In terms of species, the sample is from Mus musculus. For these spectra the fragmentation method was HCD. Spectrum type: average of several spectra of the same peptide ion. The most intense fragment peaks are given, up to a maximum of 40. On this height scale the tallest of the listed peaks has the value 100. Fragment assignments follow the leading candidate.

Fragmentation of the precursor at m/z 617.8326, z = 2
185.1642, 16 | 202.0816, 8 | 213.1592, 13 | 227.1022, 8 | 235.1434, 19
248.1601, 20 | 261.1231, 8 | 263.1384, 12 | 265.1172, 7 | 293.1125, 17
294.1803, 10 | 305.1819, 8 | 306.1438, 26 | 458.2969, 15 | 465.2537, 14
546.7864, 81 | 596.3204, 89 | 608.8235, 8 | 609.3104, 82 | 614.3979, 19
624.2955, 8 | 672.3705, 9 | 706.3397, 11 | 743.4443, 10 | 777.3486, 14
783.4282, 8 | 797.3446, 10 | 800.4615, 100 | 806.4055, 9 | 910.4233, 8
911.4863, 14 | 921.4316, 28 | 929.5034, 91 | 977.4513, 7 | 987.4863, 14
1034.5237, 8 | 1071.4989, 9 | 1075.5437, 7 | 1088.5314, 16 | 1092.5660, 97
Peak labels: 800.4615 y6+ | 929.5034 y7+ | 465.2537 y7++ | 1092.5660 y8+ | 546.7864 y8++ | 306.1438 b3+ | 783.4282 y6-NH3+ | 911.4863 y7-H2O+ | 1075.5437 y8-NH3+ | 608.8235 precursor-H2O++ | 609.3104 precursor-NH3++ | 185.1642 int. LV-CO | 213.1592 int. LV | 265.1172 int. YE-CO | 293.1125 int. YE
First choice: AAYEHIYLVR, 0.90
Mods: none | Elemental formula: C58H87N15O15 | Matched intensity: 61% | Protein match: Phenylalanine--tRNA ligase, mitochondrial (Fars2, Q99M01) | Location: 9-18